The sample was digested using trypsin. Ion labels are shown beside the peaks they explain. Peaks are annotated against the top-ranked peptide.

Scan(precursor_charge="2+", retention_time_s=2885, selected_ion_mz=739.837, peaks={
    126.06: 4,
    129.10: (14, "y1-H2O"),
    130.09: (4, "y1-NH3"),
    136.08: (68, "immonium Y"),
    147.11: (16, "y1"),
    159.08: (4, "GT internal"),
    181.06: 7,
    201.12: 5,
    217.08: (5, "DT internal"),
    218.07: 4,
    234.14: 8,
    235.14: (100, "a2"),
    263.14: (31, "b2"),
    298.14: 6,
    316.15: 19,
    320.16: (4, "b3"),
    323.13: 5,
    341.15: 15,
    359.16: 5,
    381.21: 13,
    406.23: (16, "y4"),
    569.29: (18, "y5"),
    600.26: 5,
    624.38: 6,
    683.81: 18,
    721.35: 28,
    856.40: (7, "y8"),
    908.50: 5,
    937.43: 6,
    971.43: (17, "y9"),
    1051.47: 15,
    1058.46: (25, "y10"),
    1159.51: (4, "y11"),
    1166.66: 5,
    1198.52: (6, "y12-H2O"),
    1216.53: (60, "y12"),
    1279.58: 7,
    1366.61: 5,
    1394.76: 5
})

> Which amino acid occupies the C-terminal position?
K, that is, lysine.

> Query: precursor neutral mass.
Take the m/z, subtract 1.00728, multiply what remains by 2, and you get 1477.659 Da.

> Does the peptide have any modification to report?
Reportable modification: yes; deamidation on N6.

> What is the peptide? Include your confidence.
YVGTSN(deam)DTAYGTTK
ID confidence: secure

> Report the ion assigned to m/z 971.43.
m/z 971.43 is y9: the last 9 residues (NDTAYGTTK), charge 1+.

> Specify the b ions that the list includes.
b2 and b3.